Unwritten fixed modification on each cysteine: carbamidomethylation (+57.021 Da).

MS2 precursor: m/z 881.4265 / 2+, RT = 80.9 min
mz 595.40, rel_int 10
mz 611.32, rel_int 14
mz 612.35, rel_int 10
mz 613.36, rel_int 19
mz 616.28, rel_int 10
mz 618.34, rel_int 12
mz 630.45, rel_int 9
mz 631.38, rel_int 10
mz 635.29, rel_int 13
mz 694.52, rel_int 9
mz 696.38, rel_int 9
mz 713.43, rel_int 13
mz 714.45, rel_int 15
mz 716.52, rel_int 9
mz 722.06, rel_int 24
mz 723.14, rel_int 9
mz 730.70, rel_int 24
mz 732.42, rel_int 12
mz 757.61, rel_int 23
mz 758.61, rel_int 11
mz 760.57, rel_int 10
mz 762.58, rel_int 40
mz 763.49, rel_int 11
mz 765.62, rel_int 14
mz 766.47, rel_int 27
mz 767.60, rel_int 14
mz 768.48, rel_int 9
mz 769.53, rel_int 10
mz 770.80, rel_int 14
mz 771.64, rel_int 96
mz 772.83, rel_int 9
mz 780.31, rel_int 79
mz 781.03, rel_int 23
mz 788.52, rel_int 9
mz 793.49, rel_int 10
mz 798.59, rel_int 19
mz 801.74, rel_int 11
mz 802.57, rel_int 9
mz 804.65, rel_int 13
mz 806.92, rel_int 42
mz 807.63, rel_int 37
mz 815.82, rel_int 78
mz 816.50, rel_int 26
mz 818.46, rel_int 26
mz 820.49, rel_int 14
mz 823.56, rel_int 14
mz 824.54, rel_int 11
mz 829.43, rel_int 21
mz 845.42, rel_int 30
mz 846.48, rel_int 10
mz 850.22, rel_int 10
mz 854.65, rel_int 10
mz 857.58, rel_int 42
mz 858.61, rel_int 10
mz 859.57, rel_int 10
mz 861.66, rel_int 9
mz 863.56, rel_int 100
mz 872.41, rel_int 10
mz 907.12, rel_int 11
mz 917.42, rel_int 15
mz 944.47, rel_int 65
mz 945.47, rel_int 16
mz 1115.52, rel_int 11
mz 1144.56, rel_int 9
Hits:
#1 DRSMQGGLVGNDETVAL [99%]
Mods: none | Formula: C71H120N22O28S | Error: +1.2 ppm | Intensity explained: 28% | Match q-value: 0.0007 | From protein: Complement C4-A (C4A, P0C0L4) | Position in protein: 1125-1141 | Neutral mass: 1760.838 Da | Stretches of unproven order: D1-Q5, G10-N11, D12-V15
Assignments: b5 at 618.34; b7 at 732.42; b15++ at 780.31; b16++ at 815.82; y8 at 818.46; b8 at 845.42; b8 iso1 at 846.48; parent-H2O++ at 872.41; y9 at 917.42; b9 at 944.47; b9 iso1 at 945.47; b11 at 1115.52; y12 at 1144.56

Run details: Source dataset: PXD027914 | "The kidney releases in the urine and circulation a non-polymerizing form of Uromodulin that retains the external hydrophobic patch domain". Species of origin: Homo sapiens. Recorded for this sample: method: Orbitrap Fusion Lumos, chymotrypsin digest, CID. The digest was prepared with chymotrypsin. Note that fragmentation was by CID. MS2 resolution: low (0.5 m/z tolerance).